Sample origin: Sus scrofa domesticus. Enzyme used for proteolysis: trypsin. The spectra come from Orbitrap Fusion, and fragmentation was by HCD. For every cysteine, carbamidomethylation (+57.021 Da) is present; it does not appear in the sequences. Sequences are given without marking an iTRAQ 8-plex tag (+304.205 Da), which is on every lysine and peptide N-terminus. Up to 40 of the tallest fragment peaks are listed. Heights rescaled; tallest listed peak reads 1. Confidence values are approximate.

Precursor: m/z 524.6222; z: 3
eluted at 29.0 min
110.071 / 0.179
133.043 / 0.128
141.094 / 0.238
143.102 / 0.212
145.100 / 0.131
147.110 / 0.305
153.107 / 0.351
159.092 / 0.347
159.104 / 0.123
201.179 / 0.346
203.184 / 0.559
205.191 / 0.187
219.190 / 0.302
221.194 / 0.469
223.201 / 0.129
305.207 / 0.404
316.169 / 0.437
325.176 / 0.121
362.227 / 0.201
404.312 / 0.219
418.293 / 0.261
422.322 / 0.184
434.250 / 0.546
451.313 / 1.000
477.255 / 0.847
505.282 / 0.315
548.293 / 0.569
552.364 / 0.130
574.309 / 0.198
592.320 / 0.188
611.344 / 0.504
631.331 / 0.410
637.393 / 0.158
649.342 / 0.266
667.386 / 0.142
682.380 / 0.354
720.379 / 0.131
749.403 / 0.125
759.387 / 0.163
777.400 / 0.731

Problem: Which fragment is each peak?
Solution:
  451.31 y1
  611.34 y2
  682.38 y3
  362.23 b1
  477.26 b2
  548.29 b3
  649.34 b4
  777.40 b5
  631.33 b4-H2O
  759.39 b5-H2O
  749.40 a5
  133.04 imm(C(cam))
  305.21 cleaved tag

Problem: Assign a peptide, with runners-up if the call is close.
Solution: GDATQLACK (0.99)

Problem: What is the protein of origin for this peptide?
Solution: Ig-like domain-containing protein (A0A5G2QM05), residues 273 to 281 (other genes whose proteins hold it: 3).